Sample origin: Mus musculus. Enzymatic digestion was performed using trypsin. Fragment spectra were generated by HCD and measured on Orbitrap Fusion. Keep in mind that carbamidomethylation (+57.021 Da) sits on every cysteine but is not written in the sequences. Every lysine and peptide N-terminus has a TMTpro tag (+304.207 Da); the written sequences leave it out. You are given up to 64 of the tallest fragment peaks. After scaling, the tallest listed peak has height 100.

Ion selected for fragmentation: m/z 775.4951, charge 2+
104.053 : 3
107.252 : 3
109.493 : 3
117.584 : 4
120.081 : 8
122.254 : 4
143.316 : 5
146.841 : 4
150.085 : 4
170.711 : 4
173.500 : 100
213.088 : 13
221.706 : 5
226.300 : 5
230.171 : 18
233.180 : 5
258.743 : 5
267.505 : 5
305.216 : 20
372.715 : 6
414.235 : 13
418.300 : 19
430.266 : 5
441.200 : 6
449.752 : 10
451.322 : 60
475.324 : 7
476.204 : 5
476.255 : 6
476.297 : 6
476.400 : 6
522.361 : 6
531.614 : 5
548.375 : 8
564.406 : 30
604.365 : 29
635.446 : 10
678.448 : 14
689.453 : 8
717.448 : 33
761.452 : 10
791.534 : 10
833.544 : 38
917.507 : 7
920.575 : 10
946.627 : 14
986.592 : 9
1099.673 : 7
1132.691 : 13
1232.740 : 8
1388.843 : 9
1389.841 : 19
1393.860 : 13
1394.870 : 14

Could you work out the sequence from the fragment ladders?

Precursor m/z = 775.4951, charge = 2+, neutral mass = 1548.976 Da.

y series | from C-terminus | start H2O + H+ (19.018):
y1 451.322: +432.304 = K(+304.21)
y2 564.406: +113.084 = L/I
y3 635.446: +71.040 = A
y5 833.544: +198.098 = possibly P + T (order not shown)
y6 946.627: +113.083 = L/I
y? 1132.691: +186.064 = possibly W, or A + D, or E + G (order not shown)
MH+ - last y ion: 417.29 = L/I with the terminal +304.21

Series: b; read from: N-terminus; start: a proton (1.007):
b1 418.300: +417.293 = L/I with the terminal +304.21
b2 475.324: +57.024 = G
b3 604.365: +129.041 = E
b4 717.448: +113.083 = L/I
b? 986.592: +269.144 = an open gap
b? 1099.673: +113.081 = L/I
Spacing between the final b ion and MH+ minus water: 432.30 = K(+304.21)

These singly charged ions give only part of the sequence: LGEL[gap 198.098]ALK. L = Leu or Ile.

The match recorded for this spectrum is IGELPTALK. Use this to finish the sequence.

Gap 198.098 -> PT (198.100)
Total: 1548.974 Da calculated, 1548.976 Da from the precursor.

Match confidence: high
Fragment assignments:
305.22,intact tag
418.30,b1+
451.32,y1+
475.32,b2+
564.41,y2+
604.37,b3+
635.45,y3+
689.45,a4+
717.45,b4+
833.54,y5+
946.63,y6+
986.59,b7+
1099.67,b8+
1132.69,y8+